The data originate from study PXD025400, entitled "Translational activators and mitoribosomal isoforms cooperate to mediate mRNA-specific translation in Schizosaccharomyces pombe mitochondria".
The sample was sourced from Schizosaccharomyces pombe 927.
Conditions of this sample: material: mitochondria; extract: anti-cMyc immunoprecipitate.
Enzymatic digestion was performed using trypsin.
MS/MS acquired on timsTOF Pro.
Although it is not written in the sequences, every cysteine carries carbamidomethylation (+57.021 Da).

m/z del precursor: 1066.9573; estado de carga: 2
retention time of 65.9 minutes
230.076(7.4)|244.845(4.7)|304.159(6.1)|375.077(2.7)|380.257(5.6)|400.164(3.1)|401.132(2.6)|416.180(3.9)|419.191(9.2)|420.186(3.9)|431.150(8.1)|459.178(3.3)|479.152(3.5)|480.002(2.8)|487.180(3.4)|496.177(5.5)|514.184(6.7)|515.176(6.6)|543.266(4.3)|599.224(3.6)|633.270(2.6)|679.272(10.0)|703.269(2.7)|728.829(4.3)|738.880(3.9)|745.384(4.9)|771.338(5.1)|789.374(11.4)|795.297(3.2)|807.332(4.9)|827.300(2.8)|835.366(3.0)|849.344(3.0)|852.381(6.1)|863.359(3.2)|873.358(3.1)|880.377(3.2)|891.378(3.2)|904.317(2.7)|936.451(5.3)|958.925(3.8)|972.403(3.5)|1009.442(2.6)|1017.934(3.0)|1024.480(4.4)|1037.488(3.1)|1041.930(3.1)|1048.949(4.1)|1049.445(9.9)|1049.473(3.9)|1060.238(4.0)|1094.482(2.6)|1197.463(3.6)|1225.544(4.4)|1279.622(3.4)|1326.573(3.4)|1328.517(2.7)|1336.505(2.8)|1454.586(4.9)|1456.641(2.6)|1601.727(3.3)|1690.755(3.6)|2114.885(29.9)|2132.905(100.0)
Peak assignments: b(2) (230.076) | y(2) (304.159) | y(3) (419.191) | b(4) (431.150) | b(5)-H2O (514.184) | b(5)-NH3 (515.176) | b(6) (679.272) | y(6) (789.374) | b(7) (807.332) | y(7) (936.451) | b(11) (1197.463) | y(10) (1225.544) | y(11) (1326.573) | b(13)-H2O (1454.586) | y(13) (1601.727) | precursor (2132.905)
Peptide matches:
- NDNSTFQTSDSFQELDER (confidence 0.99)
Mods: none; Chemical formula: C87H129N25O38; Bonds covered: 10 of 17; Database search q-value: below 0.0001; Organism: Schizosaccharomyces pombe; Neutral mass: 2131.900 Da